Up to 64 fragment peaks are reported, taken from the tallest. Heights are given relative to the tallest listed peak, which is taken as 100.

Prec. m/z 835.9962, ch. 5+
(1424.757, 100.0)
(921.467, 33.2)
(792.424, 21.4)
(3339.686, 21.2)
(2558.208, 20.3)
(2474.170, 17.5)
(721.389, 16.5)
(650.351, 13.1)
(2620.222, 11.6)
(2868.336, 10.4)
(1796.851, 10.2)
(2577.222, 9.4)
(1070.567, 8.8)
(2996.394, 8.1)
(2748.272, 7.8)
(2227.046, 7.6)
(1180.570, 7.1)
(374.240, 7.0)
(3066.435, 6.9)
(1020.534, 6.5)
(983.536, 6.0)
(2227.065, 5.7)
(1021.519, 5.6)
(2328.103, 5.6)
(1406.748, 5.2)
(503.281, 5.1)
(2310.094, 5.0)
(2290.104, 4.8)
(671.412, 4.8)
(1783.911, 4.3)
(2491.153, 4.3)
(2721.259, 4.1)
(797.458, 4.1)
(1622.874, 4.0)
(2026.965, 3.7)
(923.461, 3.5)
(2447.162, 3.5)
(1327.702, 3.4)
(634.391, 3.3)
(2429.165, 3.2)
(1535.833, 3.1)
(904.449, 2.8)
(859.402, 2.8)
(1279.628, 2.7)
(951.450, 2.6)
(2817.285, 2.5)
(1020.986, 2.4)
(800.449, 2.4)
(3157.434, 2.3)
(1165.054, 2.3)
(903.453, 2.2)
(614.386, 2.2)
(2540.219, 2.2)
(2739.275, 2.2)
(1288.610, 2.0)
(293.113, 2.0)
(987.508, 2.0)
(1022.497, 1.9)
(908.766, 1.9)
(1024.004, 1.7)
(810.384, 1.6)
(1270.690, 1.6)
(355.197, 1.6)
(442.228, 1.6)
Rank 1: FTPPKQEFFLKDDAQHDPFWTYEQC(cam)VEAAFEIGGK
P(correct): 90%
Precursor mass error: +0.8 ppm; Explained intensity: 35%; Bond coverage: 11 of 34; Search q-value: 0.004; Stretches of unproven order: F1-T21, I32-K35
Peak annotations: 374.240 [y4], 503.281 [y5], 650.351 [y6], 721.389 [y7], 792.424 [y8], 859.402 [b21³⁺], 903.453 [y9-H2O], 904.449 [y9-NH3], 921.467 [y9], 1020.534 [y10], 1180.570 [y11], 1288.610 [b21²⁺], 2026.965 [b17-H2O], 2558.208 [b21-H2O], 2721.259 [b22-H2O], 2739.275 [b22], 2868.336 [b23], 2996.394 [b24]

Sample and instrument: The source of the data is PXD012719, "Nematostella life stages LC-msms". Sample from Nematostella vectensis. The proteins were cleaved with trypsin. Instrument of acquisition: Q Exactive. Processing: isotope clusters collapsed and converted to charge 1; other peaks left as measured.